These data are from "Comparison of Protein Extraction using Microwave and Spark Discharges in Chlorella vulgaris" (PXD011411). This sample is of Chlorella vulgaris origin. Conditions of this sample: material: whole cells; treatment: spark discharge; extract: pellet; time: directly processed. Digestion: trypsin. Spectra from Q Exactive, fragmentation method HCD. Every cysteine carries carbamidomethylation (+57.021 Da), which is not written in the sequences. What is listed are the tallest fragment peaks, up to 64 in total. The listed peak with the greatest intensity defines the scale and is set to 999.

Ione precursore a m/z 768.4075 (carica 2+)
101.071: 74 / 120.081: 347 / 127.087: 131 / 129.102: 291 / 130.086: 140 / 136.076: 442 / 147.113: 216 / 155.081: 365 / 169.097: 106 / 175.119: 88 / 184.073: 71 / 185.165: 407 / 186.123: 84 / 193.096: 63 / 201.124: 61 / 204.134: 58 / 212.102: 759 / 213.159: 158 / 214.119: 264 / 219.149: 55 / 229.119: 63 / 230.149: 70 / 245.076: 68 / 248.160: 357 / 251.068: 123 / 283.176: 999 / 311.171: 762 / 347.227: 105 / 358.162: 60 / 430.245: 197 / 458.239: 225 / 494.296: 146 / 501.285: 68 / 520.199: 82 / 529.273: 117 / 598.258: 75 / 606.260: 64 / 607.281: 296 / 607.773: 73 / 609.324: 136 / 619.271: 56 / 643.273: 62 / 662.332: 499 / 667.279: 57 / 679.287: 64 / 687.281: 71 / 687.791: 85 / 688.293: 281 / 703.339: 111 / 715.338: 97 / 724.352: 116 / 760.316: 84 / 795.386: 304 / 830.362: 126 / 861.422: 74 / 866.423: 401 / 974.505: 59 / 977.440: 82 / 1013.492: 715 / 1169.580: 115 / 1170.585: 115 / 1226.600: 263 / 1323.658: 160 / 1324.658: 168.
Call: VLPGGVFAADDFVTK
Conf.: 99%
Modified residues: none; Molecular formula: C72H110N16O21; Monoisotopic mass: 1534.8031 Da; Mass error: -1.8 ppm; Bond coverage: 12 of 14; Source protein: Uncharacterized protein (D9Q98_003391, A0A9D4YZD9); Location: 155-169; Species: Chlorella vulgaris; Termini: one end was not made by the enzyme
Annotated peaks: immonium F (120.08); y(1)-H2O (129.10); y(1)-NH3 (130.09); y(1) (147.11); a(2) (185.17); int PGG (212.10); b(2) (213.16); int GGV (214.12); y(2)-H2O (230.15); y(2) (248.16); int PGGV (311.17); y(3) (347.23); int PGGVF (458.24); y(4) (494.30); int PGGVFA (529.27); y(5) (609.32); y(13)^2 (662.33); y(6) (724.35); y(7) (795.39); y(8) (866.42); y(9) (1013.49); y(11) (1169.58); y(11) isotope (1170.59); y(12) (1226.60); y(13) (1323.66); y(13) isotope (1324.66)